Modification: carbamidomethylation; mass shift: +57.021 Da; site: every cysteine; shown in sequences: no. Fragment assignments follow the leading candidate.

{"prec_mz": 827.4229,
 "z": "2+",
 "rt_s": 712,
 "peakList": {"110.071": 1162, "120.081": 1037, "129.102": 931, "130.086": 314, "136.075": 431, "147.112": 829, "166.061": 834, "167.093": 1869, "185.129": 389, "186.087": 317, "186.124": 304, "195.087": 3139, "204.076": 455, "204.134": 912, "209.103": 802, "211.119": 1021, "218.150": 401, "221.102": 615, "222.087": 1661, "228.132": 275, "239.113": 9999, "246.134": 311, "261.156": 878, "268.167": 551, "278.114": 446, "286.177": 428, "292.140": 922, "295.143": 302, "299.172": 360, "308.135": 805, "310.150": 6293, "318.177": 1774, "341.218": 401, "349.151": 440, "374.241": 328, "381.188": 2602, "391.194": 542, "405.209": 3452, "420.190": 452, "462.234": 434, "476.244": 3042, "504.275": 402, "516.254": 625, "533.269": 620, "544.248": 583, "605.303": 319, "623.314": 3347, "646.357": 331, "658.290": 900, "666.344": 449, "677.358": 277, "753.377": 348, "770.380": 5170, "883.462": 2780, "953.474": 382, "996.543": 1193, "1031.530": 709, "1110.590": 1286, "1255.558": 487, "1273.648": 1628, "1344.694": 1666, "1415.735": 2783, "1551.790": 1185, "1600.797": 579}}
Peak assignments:
147.112 y1 +K
204.134 y2 +G
261.156 y3 +G
318.177 y4 +G
405.209 y5 +S
476.244 y6 +A
623.314 y7 +F
770.380 y8 +F
883.462 y9 +L
996.543 y10 +L
1110.590 y11 +N
1273.648 y12 +Y
1344.694 y13 +A
1415.735 y14 +A
239.113 b2 +TH
310.150 b3 +A
381.188 b4 +A
544.248 b5 +Y
658.290 b6 +N
1031.530 b9 +LLF
129.102 y1-H2O
130.086 y1-NH3
186.124 y2-H2O
605.303 y7-H2O
221.102 b2-H2O
292.140 b3-H2O
211.119 a2
516.254 a5
209.103 int(HA)
228.132 int(NL)
278.114 int(YN)
295.143 int(FF)
341.218 int(NLL)
349.151 int(AYN)
374.241 int(LLF)
391.194 int(YNL)
462.234 int(AYNL)
110.071 Imm-H
120.081 Imm-F
136.075 Imm-Y
Sequences that fit:
1) THAAYNLLFFASGGGK (confidence 0.99)
PTMs: none
Chemical formula: C77H112N20O21
Calculated monoisotopic mass: 1652.8311 Da
Share of listed intensity explained: 79%
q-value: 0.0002
Neutral mass: 1652.831 Da

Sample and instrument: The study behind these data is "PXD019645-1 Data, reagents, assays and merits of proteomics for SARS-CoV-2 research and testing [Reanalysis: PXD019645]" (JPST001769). Protease: trypsin. The peptides were measured on Orbitrap Fusion Lumos.